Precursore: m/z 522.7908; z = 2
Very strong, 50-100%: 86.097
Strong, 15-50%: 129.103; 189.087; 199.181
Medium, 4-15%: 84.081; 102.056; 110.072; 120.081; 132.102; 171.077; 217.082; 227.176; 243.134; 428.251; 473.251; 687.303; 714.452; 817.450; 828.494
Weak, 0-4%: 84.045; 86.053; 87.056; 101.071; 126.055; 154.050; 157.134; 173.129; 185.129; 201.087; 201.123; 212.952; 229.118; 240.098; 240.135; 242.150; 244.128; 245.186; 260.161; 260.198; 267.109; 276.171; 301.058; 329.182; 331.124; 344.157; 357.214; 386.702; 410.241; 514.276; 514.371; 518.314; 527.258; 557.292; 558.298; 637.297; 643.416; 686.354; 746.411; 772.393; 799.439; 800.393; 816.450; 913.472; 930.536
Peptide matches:
1. SENAERILI: 99%
Elemental formula: C44H77N13O16; Mass error: +5.7 ppm; Source protein: Inositol 1,4,5-trisphosphate-gated calcium channel ITPR3 (ITPR3, Q14573); Position in protein: 2010-2018; Organism: Homo sapiens; Observed mass: 1043.567 Da
Peak identities:
86.097	imm L/I
189.087	a2
132.102	y1
227.176	y2-18
217.082	b2
828.494	y7
102.056	imm E
687.303	b6
714.452	y6
87.056	imm N
84.045	imm E-18
643.416	y5
800.393	b7
514.276	p-17(2+)
245.186	y2
344.157	b6(2+)
514.371	y4
331.124	b3
913.472	b8
772.393	a7
201.087	int AE

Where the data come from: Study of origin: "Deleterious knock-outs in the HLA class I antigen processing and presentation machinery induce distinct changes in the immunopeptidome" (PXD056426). Source organism: Homo sapiens. Recorded for this sample: strain: HAP1; material: cultured cells; extract: HLA class I immunopeptides (W6/32 immunoprecipitation). The samples were not digested with a protease. Fragment spectra were generated by HCD and measured on Q Exactive HF.